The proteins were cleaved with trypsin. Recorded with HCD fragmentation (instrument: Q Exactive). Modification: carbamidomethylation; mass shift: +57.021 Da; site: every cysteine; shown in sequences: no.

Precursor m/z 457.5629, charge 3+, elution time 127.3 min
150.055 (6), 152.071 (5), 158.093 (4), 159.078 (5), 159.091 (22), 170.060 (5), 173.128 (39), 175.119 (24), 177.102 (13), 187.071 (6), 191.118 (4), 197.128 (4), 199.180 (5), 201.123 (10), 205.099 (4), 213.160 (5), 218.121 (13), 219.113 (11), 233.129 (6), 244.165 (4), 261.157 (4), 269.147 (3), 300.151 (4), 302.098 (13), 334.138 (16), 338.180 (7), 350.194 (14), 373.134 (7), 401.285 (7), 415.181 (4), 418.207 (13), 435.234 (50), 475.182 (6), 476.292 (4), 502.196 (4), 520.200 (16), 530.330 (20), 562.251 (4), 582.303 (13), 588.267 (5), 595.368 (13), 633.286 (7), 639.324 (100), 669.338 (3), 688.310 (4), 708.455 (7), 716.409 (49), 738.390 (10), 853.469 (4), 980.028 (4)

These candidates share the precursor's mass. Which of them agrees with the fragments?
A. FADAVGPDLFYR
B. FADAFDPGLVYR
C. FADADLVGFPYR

Selected: C, FADADLVGFPYR.

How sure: secure, 99%
Matched peaks: y1 = 175.119, y2 = 338.180, y3 = 435.234, y3^2 = 218.121, y4 = 582.303, y5 = 639.324, y6 = 738.390, b2 = 219.113, b3 = 334.138, b5 = 520.200, b6 = 633.286, y1-NH3 = 158.093, y3-NH3 = 418.207, b5-H2O = 502.196, a2 = 191.118, internal GF-CO = 177.102, internal AD = 187.071, internal GF = 205.099, internal LV = 213.160, internal DAD = 302.098, internal ADAD = 373.134, internal DADL = 415.181